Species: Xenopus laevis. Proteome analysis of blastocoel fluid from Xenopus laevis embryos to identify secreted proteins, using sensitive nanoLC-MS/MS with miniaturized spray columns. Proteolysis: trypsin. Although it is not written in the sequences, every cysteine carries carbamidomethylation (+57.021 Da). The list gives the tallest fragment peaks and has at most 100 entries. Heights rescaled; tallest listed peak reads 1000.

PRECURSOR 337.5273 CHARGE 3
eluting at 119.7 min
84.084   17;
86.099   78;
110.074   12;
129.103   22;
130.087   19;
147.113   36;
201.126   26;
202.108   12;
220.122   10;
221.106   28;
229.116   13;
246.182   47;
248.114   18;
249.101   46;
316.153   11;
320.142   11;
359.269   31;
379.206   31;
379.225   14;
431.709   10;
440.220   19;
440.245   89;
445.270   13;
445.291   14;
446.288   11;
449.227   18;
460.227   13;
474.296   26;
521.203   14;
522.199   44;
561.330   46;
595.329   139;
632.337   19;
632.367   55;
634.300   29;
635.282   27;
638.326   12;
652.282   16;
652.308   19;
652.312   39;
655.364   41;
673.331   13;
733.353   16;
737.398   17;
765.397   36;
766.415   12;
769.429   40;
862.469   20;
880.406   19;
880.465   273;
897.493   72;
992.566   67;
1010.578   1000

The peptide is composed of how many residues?
9 residues long.

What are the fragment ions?
147.113  y1 +K
246.182  y2 +V
359.269  y3 +L
474.296  y4 +D
561.330  y5 +S
632.367  y6 +A
769.429  y7 +H
897.493  y8 +Q
379.206  b3 +LQH
652.308  b6 +ASD
765.397  b7 +L
129.103  y1-H2O
130.087  y1-NH3
880.465  y8-NH3
440.245  y8-H2O 2+
634.300  b6-H2O
635.282  b6-NH3
737.398  a7
1010.578  prec
316.153  internal SDL
84.084  imm K-NH3
86.099  imm L/I
110.074  imm H

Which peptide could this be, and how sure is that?
#1 LQHASDLVK - confident, 99%

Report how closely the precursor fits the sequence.
Error +4.4 ppm vs. calculated m/z 337.5258.

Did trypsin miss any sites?
None present.